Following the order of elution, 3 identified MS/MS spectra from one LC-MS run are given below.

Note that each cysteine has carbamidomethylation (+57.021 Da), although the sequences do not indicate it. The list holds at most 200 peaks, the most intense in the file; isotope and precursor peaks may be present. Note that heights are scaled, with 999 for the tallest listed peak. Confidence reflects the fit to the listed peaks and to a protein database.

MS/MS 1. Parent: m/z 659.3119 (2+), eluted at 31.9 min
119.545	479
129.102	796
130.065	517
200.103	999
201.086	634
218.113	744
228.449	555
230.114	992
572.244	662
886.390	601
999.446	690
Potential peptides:
1. DNRGEWQLTQA	90%
Elemental formula: C55H84N18O20
Theoretical neutral mass: 1316.6109 Da
Explained intensity: 69%
Cleavages seen: 4 of 10
Annotation:
m/z 218.11: y2 +QA
m/z 572.24: b5
m/z 886.39: b7 +WQ
m/z 999.45: b8 +L
m/z 200.10: y2-H2O
m/z 201.09: y2-NH3
m/z 230.11: int. TQ

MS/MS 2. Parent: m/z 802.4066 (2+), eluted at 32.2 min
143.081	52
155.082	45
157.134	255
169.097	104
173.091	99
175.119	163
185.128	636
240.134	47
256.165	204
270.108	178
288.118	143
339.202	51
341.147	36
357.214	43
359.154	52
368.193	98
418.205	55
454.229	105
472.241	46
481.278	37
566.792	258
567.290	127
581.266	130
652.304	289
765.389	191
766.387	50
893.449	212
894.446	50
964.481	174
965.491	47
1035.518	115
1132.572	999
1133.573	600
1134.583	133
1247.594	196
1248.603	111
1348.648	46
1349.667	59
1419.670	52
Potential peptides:
1. LAATDPAAQIAYQDR	99%
Elemental formula: C69H110N20O24
Theoretical neutral mass: 1602.8002 Da
Explained intensity: 98%
Cleavages seen: 12 of 14
Annotation:
m/z 175.12: y1 +R
m/z 418.21: y3 +QD
m/z 581.27: y4 +Y
m/z 652.30: y5 +A
m/z 765.39: y6 +I
m/z 893.45: y7 +Q
m/z 964.48: y8 +A
m/z 1035.52: y9 +A
m/z 1132.57: y10 +P
m/z 566.79: y10++
m/z 1247.59: y11 +D
m/z 1348.65: y12 +T
m/z 1419.67: y13 +A
m/z 185.13: b2 +LA
m/z 256.17: b3 +A
m/z 357.21: b4 +T
m/z 472.24: b5 +D
m/z 339.20: b4-H2O
m/z 454.23: b5-H2O
m/z 157.13: a2
m/z 143.08: int. AA
m/z 155.08: int. AT-H2O
m/z 169.10: int. PA
m/z 173.09: int. AT
m/z 240.13: int. PAA
m/z 270.11: int. ATD-H2O
m/z 288.12: int. ATD
m/z 359.15: int. AATD
m/z 368.19: int. PAAQ
m/z 481.28: int. PAAQI
m/z 567.29: y10++ M+1
m/z 766.39: y6 M+1
m/z 894.45: y7 M+1
m/z 965.49: y8 M+1
m/z 1133.57: y10 M+1
m/z 1134.58: y10 M+2
m/z 1248.60: y11 M+1

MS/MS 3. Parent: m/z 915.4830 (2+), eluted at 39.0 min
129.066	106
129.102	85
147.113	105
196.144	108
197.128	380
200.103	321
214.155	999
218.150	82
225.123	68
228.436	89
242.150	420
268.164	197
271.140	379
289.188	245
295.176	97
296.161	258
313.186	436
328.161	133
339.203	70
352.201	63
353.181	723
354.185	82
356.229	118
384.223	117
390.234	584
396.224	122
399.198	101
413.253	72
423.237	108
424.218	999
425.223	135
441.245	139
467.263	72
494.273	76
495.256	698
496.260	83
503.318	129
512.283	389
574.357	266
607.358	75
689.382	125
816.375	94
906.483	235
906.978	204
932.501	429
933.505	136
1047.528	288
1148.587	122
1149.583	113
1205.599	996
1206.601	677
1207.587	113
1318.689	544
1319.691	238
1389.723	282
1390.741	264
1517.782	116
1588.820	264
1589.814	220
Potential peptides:
1. QIAGAALGTDGSVDAITAAK	99%
Elemental formula: C77H132N22O29
Theoretical neutral mass: 1828.9531 Da
Explained intensity: 87%
Cleavages seen: 15 of 19
Annotation:
m/z 147.11: y1 +K
m/z 218.15: y2 +A
m/z 289.19: y3 +A
m/z 390.23: y4 +T
m/z 503.32: y5 +I
m/z 574.36: y6 +A
m/z 689.38: y7 +D
m/z 932.50: y10 +GSV
m/z 1047.53: y11 +D
m/z 1148.59: y12 +T
m/z 1205.60: y13 +G
m/z 1318.69: y14 +L
m/z 1389.72: y15 +A
m/z 1517.78: y17 +GA
m/z 1588.82: y18 +A
m/z 242.15: b2 +QI
m/z 313.19: b3 +A
m/z 441.25: b5 +GA
m/z 512.28: b6 +A
m/z 129.10: y1-H2O
m/z 225.12: b2-NH3
m/z 295.18: b3-H2O
m/z 296.16: b3-NH3
m/z 352.20: b4-H2O
m/z 353.18: b4-NH3
m/z 423.24: b5-H2O
m/z 424.22: b5-NH3
m/z 494.27: b6-H2O
m/z 495.26: b6-NH3
m/z 607.36: b7-H2O
m/z 214.16: a2
m/z 413.25: a5
m/z 906.48: parent-H2O++
m/z 129.07: int. AG
m/z 200.10: int. AGA
m/z 271.14: int. AGAA
m/z 354.19: b4-NH3 M+1
m/z 425.22: b5-NH3 M+1
m/z 496.26: b6-NH3 M+1
m/z 906.98: parent-H2O++ M+1
m/z 933.51: y10 M+1
m/z 1149.58: y12 M+1
m/z 1206.60: y13 M+1
m/z 1319.69: y14 M+1
m/z 1589.81: y18 M+1

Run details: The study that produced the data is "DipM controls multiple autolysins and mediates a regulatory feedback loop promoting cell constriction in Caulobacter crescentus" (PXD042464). Organism of origin: Caulobacter vibrioides. The sample: strain: NA1000 derivative; material: cells; extract: anti-FLAG co-immunoprecipitation after formaldehyde crosslinking. The proteins underwent trypsin digestion. The instrument in this experiment was Q Exactive Plus; ions were fragmented by HCD.